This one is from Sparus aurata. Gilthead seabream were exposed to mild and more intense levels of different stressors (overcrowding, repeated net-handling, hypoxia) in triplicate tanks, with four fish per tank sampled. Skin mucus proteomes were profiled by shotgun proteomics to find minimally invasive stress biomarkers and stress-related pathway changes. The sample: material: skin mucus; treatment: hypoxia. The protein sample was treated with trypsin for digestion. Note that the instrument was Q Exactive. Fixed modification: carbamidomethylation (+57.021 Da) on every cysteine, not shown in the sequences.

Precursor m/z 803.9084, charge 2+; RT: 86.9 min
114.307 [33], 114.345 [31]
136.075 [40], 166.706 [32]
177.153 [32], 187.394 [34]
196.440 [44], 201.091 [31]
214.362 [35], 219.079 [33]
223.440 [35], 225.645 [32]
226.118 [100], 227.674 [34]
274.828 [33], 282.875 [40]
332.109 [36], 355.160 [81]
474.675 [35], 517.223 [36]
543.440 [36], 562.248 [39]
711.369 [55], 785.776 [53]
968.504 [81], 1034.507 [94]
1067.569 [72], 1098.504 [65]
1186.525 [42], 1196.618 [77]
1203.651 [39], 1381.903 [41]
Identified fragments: Y immonium at 136.075, int. PQE at 355.160, y12^2 at 711.369, y8 at 968.504, y9 at 1067.569, y10 at 1196.618
Peptide call: GQPQEVSPDVYFIK
Confidence: highly likely, 90%
Formula: C74H111N17O23
Theoretical neutral mass: 1605.8039 Da
Error: -1.0 ppm
Cleavages seen: 4 of 13
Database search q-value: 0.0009
Measured neutral mass: 1605.802 Da
Order taken from the database: G1-Q2, P3-Q4, S7-K14